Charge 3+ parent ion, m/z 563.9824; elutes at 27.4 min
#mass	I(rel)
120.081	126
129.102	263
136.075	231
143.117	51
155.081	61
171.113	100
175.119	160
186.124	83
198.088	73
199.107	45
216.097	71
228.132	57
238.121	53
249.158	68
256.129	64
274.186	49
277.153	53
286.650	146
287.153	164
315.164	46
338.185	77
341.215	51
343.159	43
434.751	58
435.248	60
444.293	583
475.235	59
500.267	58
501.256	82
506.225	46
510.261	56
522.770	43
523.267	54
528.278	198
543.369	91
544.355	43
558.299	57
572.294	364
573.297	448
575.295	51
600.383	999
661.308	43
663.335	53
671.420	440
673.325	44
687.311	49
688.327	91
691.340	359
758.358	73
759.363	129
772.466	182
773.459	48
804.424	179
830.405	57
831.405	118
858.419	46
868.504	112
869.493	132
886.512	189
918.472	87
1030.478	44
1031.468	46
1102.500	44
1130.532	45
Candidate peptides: {"GKGDGIYINTAGVGIVR": "confident, 99%"}
Modified residues: none; Theoretical neutral mass: 1688.9210 Da; Intensity explained: 58%; Backbone bonds with an ion: 10 of 16; Taxon: Akkermansia muciniphila; Measured neutral mass: 1688.925 Da; Order not shown by the fragments: G1-K2, G3-I6, G12-V13, G14-I15
Fragment annotation:
- 136.075: immonium Y
- 143.117: internal-GI-CO
- 171.113: internal-GI
- 175.119: y1
- 186.124: b2
- 198.088: internal-NT-H2O
- 216.097: internal-NT
- 228.132: internal-IN
- 249.158: internal-IY-CO
- 256.129: b6-NH3^2+
- 274.186: y2
- 277.153: internal-IY
- 343.159: internal-GDGI
- 434.751: y9-H2O^2+
- 435.248: y9-NH3^2+
- 444.293: y4
- 501.256: b10-H2O^2+
- 510.261: b10^2+
- 528.278: b6
- 600.383: y6
- 671.420: y7
- 673.325: b7-H2O
- 691.340: b7
- 772.466: y8
- 804.424: b8
- 868.504: y9-H2O
- 886.512: y9
- 918.472: b9

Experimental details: Species: Akkermansia muciniphila ATCC BAA-835. Sample details: strain: MucT (ATCC BAA-835); material: cells; medium: basal medium; treatment: vehicle control; time: 12 h. Proteins were cut into peptides with trypsin. Instrument: Orbitrap Exploris 480 (fragmentation by HCD).